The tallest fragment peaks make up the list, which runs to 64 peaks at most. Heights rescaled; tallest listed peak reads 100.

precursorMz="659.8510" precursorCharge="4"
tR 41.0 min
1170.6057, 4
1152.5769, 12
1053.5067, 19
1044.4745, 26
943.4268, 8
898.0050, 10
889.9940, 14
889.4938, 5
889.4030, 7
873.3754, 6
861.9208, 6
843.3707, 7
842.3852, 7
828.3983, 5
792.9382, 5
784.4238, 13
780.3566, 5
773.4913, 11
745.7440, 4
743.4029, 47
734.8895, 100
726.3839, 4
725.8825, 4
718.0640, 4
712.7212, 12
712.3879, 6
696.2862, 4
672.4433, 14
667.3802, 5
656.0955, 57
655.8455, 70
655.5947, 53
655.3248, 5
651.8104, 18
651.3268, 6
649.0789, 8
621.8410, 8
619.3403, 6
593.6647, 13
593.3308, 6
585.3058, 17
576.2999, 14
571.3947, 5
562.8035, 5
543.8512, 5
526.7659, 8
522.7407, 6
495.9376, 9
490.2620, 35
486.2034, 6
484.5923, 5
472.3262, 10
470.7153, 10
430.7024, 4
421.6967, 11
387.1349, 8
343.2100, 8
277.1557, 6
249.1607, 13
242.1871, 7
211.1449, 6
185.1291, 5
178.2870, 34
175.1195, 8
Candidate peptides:
1. QM(+15.99)QVGGKD(-18.01)PLVPEENDKTTVIALR, probability 0.35
Observed mass: 2635.375 Da
Fragment assignments: 734.8895 (y13-NH3^2); 655.8455 (prec-NH3^4+i); 656.0955 (prec-NH3^4+2i); 655.5947 (prec-NH3^4); 743.4029 (y13^2); 576.2999 (b11^2); 672.4433 (y6); 784.4238 (y14-NH3^2); 773.4913 (y7); 421.6967 (b8^2); 898.0050 (y16^2); 472.3262 (y4); 495.9376 (y13^3); 175.1195 (y1); 387.1349 (b3-NH3); 621.8410 (y11-NH3^2); 526.7659 (b10^2); 842.3852 (b8); 486.2034 (b4-NH3); 211.1449 (int(PL)); 185.1291 (int(IA)); 792.9382 (y14^2); 889.4938 (y16-NH3^2); 571.3947 (y5)

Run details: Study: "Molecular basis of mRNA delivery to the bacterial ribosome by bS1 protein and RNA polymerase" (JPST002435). The sample material stems from Escherichia coli. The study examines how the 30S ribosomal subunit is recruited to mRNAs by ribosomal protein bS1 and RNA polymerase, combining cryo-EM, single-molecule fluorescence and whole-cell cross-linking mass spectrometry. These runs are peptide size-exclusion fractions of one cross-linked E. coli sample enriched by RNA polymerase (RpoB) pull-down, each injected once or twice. Sample conditions: fraction: peptide SEC fraction 8. Proteins were proteolysed with trypsin. Acquisition: HCD on Orbitrap Fusion Lumos.